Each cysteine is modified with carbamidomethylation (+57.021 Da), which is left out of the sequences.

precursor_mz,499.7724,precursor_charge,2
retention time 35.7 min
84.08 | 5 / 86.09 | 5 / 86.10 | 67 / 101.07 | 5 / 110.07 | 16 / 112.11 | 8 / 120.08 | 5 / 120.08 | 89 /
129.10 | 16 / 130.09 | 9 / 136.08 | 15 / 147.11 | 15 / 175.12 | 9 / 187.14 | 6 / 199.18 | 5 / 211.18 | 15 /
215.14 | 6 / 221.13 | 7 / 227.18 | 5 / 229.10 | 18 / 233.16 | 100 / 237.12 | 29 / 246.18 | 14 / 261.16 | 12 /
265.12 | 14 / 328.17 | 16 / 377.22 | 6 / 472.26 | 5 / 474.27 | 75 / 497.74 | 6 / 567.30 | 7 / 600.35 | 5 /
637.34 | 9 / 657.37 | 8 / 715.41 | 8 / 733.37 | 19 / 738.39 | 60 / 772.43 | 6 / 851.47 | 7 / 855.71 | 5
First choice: FITYPMVK, probability 0.99
Mods: none | Calculated monoisotopic mass: 997.5307 Da | Mass error: -0.4 ppm | Bond coverage: 7 of 7 | Organism: Prevotella intermedia
What each peak is: 84.08 imm. K-NH3, 86.10 imm. L/I, 120.08 imm. F, 129.10 y1-H2O, 130.09 y1-NH3, 136.08 imm. Y, 147.11 y1, 187.14 int(IT-CO), 215.14 int(IT), 229.10 int(PM), 233.16 a2, 237.12 int(TY-CO), 246.18 y2, 261.16 b2, 265.12 int(TY), 328.17 int(PMV), 377.22 y3, 474.27 y4, 637.34 y5, 738.39 y6, 851.47 y7

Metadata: Source organism: Prevotella intermedia ATCC 25611 = DSM 20706. Experimental condition: strain: ATCC 25611. Digestion protease: trypsin. Which instrument? Orbitrap Fusion Lumos.